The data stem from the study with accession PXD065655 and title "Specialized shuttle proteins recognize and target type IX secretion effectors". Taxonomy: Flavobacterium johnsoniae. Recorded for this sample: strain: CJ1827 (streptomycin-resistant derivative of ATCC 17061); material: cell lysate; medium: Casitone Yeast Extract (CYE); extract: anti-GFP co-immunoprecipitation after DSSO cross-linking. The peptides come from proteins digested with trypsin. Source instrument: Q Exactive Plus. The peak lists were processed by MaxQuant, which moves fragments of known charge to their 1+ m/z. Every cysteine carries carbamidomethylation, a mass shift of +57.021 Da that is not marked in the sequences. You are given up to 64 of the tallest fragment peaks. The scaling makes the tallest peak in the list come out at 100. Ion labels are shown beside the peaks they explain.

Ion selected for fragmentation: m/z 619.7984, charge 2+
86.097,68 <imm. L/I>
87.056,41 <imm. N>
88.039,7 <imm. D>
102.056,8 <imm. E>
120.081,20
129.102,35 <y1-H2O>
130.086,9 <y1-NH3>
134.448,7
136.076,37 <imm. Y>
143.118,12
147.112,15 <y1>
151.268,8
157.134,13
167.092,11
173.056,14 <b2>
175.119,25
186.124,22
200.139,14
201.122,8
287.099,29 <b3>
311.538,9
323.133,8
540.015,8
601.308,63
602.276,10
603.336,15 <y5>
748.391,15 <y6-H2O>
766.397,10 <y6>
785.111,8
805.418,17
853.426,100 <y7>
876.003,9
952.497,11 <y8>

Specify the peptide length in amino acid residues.
11 residues.

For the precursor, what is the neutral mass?
1237.582 Da, the result of (m/z minus 1.00728) times 2.

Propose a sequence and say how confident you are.
  GDNVSYEDVLK (0.99)